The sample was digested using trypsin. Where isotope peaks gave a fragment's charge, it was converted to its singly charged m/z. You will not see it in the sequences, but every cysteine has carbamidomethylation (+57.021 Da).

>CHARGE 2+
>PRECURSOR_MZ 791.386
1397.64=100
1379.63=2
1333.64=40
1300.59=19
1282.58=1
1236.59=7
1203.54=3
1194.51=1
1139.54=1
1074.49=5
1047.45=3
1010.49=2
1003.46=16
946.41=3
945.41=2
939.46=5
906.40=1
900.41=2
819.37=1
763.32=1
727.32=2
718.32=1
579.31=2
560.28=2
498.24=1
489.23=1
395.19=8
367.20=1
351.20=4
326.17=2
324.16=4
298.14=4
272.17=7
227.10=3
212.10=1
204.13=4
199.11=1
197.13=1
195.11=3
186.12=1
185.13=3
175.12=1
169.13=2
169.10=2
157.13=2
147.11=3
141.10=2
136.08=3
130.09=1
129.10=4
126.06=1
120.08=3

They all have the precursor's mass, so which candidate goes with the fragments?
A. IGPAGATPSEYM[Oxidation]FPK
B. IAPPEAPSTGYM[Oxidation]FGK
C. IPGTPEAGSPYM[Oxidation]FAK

Answer: B (IAPPEAPSTGYM[Oxidation]FGK).

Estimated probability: 99%
Interpreted peaks: 120.08 -> imm F, 129.10 -> y1-H2O, 130.09 -> y1-NH3, 136.08 -> imm Y, 141.10 -> AP-CO internal, 147.11 -> y1, 157.13 -> a2, 169.10 -> AP internal, 185.13 -> b2, 186.12 -> y2-H2O, 195.11 -> PP internal, 199.11 -> PE-CO internal, 204.13 -> y2, 227.10 -> PE internal, 298.14 -> PEA internal, 324.16 -> PPE internal, 351.20 -> y3, 395.19 -> APPE internal, 498.24 -> y4, 579.31 -> b6, 718.32 -> y6, 819.37 -> y7, 906.40 -> y8, 939.46 -> y9-CH4SO, 1003.46 -> y9, 1010.49 -> y10-CH4SO, 1074.49 -> y10, 1139.54 -> y11-CH4SO, 1203.54 -> y11, 1236.59 -> y12-CH4SO, 1282.58 -> y12-H2O, 1300.59 -> y12, 1333.64 -> y13-CH4SO, 1379.63 -> y13-H2O, 1397.64 -> y13